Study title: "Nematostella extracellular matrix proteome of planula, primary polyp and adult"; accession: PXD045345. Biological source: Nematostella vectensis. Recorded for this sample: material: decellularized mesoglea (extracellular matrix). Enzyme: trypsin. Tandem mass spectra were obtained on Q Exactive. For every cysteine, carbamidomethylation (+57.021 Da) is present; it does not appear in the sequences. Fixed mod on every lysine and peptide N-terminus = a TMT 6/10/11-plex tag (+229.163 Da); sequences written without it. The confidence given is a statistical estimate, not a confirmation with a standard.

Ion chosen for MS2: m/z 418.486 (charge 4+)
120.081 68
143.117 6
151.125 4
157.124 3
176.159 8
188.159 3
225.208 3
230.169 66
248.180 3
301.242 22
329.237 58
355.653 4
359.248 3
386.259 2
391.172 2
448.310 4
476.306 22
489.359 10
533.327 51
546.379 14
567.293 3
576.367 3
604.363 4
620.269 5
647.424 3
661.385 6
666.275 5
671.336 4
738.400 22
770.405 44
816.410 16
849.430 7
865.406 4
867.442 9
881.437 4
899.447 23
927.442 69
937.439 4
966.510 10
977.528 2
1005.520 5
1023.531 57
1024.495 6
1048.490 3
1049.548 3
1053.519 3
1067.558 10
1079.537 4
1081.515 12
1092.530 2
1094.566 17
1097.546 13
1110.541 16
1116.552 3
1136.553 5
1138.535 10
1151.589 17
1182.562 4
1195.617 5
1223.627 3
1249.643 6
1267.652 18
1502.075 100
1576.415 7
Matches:
  VFGAGVEPTGLK with a calcium ion in place of two protons (+37.947 Da) (unlocalised) - 90%
Organism: Nematostella vectensis
Observed mass: 1669.915 Da
Peak annotations:
mz,ion
120.081,imm(F)
230.169,intact tag
301.242,a1
329.237,b1
359.248,y1-NH3
448.310,a2
476.306,b2
489.359,y2
533.327,b3
546.379,y3
576.367,a4
604.363,b4
647.424,y4
661.385,b5
899.447,a7
927.442,b7
1024.495,b8
1049.548,y8-H2O
1067.558,y8
1182.562,b10
1195.617,y10